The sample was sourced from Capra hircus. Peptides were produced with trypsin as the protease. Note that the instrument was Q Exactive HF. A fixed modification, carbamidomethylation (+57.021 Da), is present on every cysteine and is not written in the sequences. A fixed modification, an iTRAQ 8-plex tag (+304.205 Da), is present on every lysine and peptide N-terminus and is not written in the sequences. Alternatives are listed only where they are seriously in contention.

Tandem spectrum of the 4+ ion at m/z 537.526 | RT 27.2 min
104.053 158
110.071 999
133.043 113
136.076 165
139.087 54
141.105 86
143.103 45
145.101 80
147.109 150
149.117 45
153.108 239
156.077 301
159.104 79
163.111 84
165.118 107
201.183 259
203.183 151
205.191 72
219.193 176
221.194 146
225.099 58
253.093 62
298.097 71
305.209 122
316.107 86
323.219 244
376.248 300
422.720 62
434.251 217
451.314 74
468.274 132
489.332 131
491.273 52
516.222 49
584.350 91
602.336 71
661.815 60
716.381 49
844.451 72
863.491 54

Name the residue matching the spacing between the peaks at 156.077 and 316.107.
The gap comes to 160.030. The residue that fits is cysteine (C) with carbamidomethylation, residue mass 160.031.

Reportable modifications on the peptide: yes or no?
Modifications to report: none.

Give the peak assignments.
y1 156.08
y2 316.11
y4 516.22
b1 376.25
b2 489.33
b5(2+) 584.35
y2-H2O 298.10
immonium M 104.05
immonium H 110.07
immonium C(cam) 133.04
cleaved tag 305.21

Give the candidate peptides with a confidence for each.
1) AIMKDPDDHTVCH - 99%

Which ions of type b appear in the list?
b1, b2 and b5.

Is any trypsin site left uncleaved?
Uncut after K4; total 1.

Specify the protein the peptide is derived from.
NADH-cytochrome b5 reductase 3 (A0A8C2N7R3), residues 207 to 219; the same sequence is also encoded elsewhere (other genes: 9).

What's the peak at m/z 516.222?
The peak at m/z 516.222 comes from y4, that is, the last 4 residues (TVCH), charge 1+.